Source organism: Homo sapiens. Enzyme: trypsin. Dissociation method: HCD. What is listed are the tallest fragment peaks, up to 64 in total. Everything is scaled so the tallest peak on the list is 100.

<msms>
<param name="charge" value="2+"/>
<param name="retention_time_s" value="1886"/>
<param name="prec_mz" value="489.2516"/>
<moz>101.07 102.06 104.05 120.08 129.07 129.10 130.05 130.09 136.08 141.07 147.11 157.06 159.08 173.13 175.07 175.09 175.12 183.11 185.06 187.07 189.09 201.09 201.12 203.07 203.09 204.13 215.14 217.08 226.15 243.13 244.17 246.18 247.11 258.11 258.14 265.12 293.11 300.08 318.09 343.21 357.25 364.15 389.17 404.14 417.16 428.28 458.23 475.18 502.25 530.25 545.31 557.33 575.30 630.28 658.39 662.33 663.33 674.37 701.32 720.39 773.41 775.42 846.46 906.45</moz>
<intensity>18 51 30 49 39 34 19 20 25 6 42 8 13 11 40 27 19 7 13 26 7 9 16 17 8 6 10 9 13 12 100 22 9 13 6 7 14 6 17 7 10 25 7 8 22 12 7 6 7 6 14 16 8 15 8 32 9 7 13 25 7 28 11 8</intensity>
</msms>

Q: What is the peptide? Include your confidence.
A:
  MALSDVDVK (confidence 85%)
  MATADEIVK (confidence 10%)

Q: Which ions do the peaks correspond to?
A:
  104.05 imm(M)
  129.10 y1-H2O
  130.09 y1-NH3
  147.11 y1
  175.09 a2
  203.09 b2
  246.18 y2
  417.16 int. SDVD
  575.30 y5
  662.33 y6
  775.42 y7
  846.46 y8
Likely interfering peptide: AGEYEALPK/2 at m/z 489.25, with b2 129.07, y2 244.17, b3 258.11, y3 357.25, y4 428.28, y5 557.33, y6 720.39